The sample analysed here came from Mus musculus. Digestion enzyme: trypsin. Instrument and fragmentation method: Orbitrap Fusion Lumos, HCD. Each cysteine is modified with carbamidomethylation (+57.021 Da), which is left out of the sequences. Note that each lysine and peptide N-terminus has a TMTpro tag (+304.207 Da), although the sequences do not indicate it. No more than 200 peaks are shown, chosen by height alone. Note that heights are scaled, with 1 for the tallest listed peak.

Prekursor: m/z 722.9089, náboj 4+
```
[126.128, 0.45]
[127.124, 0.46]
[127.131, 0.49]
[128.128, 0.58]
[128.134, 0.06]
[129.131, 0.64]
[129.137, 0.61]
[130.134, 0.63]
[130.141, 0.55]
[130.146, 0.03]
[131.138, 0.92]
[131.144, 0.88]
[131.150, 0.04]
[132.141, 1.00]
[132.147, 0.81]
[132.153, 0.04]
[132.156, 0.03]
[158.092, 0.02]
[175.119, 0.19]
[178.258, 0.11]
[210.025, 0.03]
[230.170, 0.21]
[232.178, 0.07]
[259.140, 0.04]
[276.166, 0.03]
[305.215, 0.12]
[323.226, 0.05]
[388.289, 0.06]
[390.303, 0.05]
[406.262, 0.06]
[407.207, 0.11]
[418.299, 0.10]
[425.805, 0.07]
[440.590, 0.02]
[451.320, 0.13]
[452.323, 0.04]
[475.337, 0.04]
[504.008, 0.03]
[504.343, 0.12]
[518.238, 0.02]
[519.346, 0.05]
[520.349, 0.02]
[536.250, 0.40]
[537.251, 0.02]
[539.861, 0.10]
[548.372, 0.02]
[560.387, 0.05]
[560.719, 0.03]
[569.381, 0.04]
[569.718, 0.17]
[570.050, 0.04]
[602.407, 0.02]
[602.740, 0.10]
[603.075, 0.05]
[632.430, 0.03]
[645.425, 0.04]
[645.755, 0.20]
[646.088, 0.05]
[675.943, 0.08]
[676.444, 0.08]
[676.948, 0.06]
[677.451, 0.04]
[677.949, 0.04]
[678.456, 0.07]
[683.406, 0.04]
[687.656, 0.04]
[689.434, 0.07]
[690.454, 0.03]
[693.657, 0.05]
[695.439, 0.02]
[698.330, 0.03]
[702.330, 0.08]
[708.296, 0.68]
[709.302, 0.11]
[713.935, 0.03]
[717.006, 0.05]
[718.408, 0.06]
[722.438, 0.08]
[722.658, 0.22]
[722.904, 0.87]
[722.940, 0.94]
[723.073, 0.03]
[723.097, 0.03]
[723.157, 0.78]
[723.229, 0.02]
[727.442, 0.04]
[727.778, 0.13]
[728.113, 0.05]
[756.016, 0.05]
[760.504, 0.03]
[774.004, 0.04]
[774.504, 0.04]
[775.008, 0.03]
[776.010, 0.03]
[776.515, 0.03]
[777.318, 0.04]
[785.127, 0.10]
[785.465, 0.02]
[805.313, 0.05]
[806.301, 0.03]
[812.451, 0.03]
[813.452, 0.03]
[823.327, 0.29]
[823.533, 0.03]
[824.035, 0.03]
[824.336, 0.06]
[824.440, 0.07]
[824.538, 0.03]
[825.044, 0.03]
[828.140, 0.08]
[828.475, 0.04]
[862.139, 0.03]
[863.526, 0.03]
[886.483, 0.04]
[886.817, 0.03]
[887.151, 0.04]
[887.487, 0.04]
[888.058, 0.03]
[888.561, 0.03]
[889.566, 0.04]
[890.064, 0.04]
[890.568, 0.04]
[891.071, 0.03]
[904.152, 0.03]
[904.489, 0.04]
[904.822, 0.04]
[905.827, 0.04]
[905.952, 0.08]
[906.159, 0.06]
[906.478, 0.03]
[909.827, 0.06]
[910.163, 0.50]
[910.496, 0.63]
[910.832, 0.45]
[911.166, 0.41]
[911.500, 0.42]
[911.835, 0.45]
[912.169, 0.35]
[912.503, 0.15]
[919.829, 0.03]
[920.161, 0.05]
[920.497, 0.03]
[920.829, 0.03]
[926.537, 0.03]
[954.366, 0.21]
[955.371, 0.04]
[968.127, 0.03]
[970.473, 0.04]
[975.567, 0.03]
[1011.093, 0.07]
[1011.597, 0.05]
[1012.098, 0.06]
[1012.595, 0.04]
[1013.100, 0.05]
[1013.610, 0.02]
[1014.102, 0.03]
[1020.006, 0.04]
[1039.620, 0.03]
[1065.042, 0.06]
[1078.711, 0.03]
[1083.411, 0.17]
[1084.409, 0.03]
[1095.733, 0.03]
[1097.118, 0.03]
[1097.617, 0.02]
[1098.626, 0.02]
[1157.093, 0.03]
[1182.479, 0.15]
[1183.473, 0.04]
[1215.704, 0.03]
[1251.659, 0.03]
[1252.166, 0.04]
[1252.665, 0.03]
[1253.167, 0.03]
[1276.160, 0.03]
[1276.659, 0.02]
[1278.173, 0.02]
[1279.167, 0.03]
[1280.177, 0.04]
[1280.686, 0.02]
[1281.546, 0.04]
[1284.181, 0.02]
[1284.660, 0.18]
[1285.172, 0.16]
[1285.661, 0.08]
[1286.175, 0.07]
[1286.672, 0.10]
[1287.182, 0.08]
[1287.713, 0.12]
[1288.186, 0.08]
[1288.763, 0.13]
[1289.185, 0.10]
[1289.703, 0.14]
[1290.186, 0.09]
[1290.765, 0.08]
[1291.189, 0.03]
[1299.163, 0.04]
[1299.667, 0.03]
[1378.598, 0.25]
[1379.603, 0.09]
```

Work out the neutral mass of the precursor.
2887.606 Da, calculated as (m/z − 1.00728) × 4.

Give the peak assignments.
y_1 175.12; y_2 276.17; y_3 407.21; y_4 536.25; y_6 708.30; y_7 823.33; y_8 954.37; y_9 1083.41; y_10 1182.48; y_11 1281.55; y_12 1378.60; y_13²⁺ 905.95; y_14²⁺ 970.47; y_15²⁺ 1020.01; y_16³⁺ 824.44; b_1 418.30; b_2²⁺ 425.81; b_3²⁺ 475.34; b_4 1078.71; b_4²⁺ 539.86; b_5²⁺ 756.02; b_5³⁺ 504.34; b_7³⁺ 569.72; b_8³⁺ 602.74; b_9²⁺ 968.13; b_9³⁺ 645.76; b_10³⁺ 689.43; b_11³⁺ 727.78; b_13³⁺ 785.13; b_14³⁺ 828.14; y_1-NH3 158.09; y_2-NH3 259.14; y_4-H2O 518.24; y_7-H2O 805.31; y_7-NH3 806.30; a_1 390.30; parent-H2O⁴⁺ 718.41; parent⁴⁺ 722.90; whole tag 305.22; tag reporter 126.13; tag reporter 127.12; tag reporter 127.13; tag reporter 128.13; tag reporter 128.13; tag reporter 129.13; tag reporter 129.14; tag reporter 130.13; tag reporter 130.14; tag reporter 130.15; tag reporter 131.14; tag reporter 131.14; tag reporter 131.15; tag reporter 132.14; tag reporter 132.15; tag reporter 132.15; y_4 13C 537.25; b_7³⁺ 13C 570.05; b_8³⁺ 13C 603.08; b_9³⁺ 13C 646.09; y_6 13C 709.30; b_11³⁺ 13C 728.11; b_13³⁺ 13C 785.47; y_7 13C 824.34; b_14³⁺ 13C 828.48; y_8 13C 955.37; y_9 13C 1084.41; y_10 13C 1183.47; y_12 13C 1379.60

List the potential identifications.
IKVEKPVVEMDGDEMTR
Probability correct: 0.99

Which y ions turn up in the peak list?
y1, y2, y3, y4, y6, y7, y8, y9, y10, y11, y12, y13, y14, y15 and y16.

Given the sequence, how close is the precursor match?
Calculation gives m/z 722.9065, hence an error of +3.3 ppm.

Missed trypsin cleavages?
Count: 1. Location: after K2.

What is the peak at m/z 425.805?
At m/z 425.805 the ion is b_2²⁺, which denotes the first 2 residues (IK), charge 2+.